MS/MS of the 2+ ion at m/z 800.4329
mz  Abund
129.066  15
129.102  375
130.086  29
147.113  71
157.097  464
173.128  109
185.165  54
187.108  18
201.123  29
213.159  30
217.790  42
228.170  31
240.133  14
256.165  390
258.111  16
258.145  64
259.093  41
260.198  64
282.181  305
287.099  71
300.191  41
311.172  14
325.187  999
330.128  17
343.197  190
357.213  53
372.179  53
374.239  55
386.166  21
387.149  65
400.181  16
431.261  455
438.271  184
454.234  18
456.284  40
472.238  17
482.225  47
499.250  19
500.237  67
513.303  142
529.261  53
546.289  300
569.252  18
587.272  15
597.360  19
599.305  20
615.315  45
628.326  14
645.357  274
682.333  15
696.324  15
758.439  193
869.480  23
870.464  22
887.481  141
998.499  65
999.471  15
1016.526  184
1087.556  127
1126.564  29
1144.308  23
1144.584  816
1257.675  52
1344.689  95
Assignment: (carb)-LVSIGAEEIVDGNLK 0.90
Elemental formula: C69H118N18O25
Calculated monoisotopic mass: 1598.8516 Da
Precursor error: -0.2 ppm
Explained intensity: 94%
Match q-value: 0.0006
Stretches of unproven order: none
Explained peaks:
129.066: internal GA
129.102: a1
130.086: y1-17
147.113: y1
157.097: b1
173.128: internal SI-28
185.165: internal IV-28
187.108: internal VS
201.123: internal SI
213.159: internal IV
228.170: a2
240.133: internal SIG-18
256.165: b2
258.111: internal GAE
258.145: internal SIG
259.093: internal EE
260.198: y2
282.181: internal VSI-18
287.099: internal DGN
300.191: internal VSI
325.187: b3-18
330.128: internal AEE
343.197: b3
357.213: y3-17
372.179: internal EEI
374.239: y3
386.166: internal VDGN
387.149: internal GAEE
400.181: internal DGNL
431.261: y4
438.271: b4-18
456.284: b4
513.303: b5
529.261: y5-17
546.289: y5
628.326: y6-17
645.357: y6
758.439: y7
869.480: y8-18
870.464: y8-17
887.481: y8
1016.526: y9
1087.556: y10
1126.564: y11-18
1144.584: y11
1257.675: y12
1344.689: y13

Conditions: Organism: Mus musculus. The sample: strain: C57BL/6; material: knee joint cartilage; health: osteoarthritis (anterior cruciate ligament transection). Digestion enzyme: trypsin. Acquired on Q Exactive HF.